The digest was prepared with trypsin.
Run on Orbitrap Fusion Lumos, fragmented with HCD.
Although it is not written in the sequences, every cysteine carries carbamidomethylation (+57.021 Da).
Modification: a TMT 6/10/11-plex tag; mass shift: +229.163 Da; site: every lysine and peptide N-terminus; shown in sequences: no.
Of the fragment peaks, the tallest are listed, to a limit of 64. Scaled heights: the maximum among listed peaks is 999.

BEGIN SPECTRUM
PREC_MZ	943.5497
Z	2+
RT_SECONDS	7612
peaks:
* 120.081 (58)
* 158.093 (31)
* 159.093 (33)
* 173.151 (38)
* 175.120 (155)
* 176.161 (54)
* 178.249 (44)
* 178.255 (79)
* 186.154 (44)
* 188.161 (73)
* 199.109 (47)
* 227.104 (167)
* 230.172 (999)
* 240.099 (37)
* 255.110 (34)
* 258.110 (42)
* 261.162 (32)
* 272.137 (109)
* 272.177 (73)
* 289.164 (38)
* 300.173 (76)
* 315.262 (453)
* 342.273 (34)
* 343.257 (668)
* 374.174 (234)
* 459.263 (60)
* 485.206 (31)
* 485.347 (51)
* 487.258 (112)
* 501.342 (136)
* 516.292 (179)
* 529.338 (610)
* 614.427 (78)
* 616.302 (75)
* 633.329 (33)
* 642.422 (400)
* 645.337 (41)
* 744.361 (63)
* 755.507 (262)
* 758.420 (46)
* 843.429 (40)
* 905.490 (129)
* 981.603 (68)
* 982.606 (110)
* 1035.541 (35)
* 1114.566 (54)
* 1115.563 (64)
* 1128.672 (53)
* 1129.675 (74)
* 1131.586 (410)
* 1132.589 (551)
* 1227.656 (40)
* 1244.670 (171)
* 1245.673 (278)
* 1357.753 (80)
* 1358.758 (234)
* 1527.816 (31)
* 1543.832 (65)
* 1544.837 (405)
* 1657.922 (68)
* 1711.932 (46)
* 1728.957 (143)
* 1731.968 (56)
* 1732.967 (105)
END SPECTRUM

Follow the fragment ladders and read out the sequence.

Precursor m/z 943.5497, charge 2+, neutral mass 1885.085 Da.

y ladder as read from the C-terminus, with water plus a proton (19.018) as the base:
y1 175.120: +156.102 = R
y2 289.164: +114.044 = N
y4 516.292: +227.128 = a gap consistent with A + R, or L/I + N, or Q + V
y5 645.337: +129.045 = E
y6 758.420: +113.083 = L/I
y7 905.490: +147.070 = F
y9 1131.586: +226.096 = a gap consistent with E + P
y10 1244.670: +113.084 = L/I
y11 1357.753: +113.083 = L/I
y12 1543.832: +186.079 = W
Beyond the last y ion, up to the whole peptide (MH+): 342.26 = L/I with the terminal +229.16

b ions in order from the N-terminus, measured from a proton (1.007):
b1 343.257: +342.250 = L/I with the terminal +229.16
b2 529.338: +186.081 = W
b3 642.422: +113.084 = L/I
b4 755.507: +113.085 = L/I
b6 981.603: +226.096 = a gap consistent with E + P
b7 1128.672: +147.069 = F

So far the sequence reads LWLL[226.096 Da]FLE[227.128 Da]NR, with masses in place of the unread parts. Each L may be isoleucine.

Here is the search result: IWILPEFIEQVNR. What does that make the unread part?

- PE: calculated 226.095, observed 226.096
- QV: calculated 227.127, observed 227.128
The whole peptide comes to 1885.066 Da, against 1885.085 measured.

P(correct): 99%
Peak annotations:
- 230.172: tag ion
- 343.257: b1
- 529.338: b2
- 1132.589: y9 iso1
- 315.262: a1
- 1131.586: y9
- 642.422: b3
- 755.507: b4
- 374.174: internal PEF
- 516.292: y4
- 1244.670: y10
- 227.104: internal PE
- 175.120: y1
- 501.342: a2
- 905.490: y7
- 487.258: internal LPEF
- 272.137: y2-NH3
- 1357.753: y11
- 614.427: a3
- 300.173: internal WI
- 616.302: internal PEFIE
- 1129.675: b7 iso1
- 272.177: internal WI-CO
- 981.603: b6
- 1543.832: y12
- 1115.563: y9-NH3 iso1
- 744.361: internal PEFIEQ
- 120.081: immonium F
- 1114.566: y9-NH3
- 1128.672: b7
- 199.109: internal PE-CO
- 758.420: y6
- 258.110: internal EQ
- 645.337: y5
- 289.164: y2
- 240.099: internal EQ-H2O
- 159.093: immonium W
- 261.162: internal FI
- 158.093: y1-NH3